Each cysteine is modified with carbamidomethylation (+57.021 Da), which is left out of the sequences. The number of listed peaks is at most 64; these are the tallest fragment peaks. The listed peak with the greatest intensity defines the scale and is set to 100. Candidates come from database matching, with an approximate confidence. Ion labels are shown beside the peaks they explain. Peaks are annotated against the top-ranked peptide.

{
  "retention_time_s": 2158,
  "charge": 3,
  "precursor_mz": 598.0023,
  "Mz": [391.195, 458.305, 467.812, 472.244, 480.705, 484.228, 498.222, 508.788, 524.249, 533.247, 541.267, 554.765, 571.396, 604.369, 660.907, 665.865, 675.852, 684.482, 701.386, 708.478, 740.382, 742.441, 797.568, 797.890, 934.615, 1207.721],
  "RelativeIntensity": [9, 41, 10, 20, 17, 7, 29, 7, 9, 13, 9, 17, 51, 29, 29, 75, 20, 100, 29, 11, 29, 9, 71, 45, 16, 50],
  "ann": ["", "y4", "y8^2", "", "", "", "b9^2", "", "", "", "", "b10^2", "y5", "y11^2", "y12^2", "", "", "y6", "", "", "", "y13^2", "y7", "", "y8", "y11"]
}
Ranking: {"GHNYIGSEHLLLGLLR": "99%"}
Modified residues: none
Molecular formula: C81H130N24O22
Precursor mass error: +3.3 ppm
Cleavages seen: 8 of 15
Precursor neutral mass: 1790.985 Da
Residues whose order the peaks leave open: G1-N3, G6-E8, G13-R16

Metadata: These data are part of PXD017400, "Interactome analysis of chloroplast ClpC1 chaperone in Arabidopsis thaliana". Biological source: Arabidopsis thaliana. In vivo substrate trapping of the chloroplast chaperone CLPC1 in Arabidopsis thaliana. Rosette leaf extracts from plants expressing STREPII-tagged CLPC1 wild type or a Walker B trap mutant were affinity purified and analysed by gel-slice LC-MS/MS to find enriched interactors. Proteins were digested with trypsin. The peptides were measured on Q Exactive.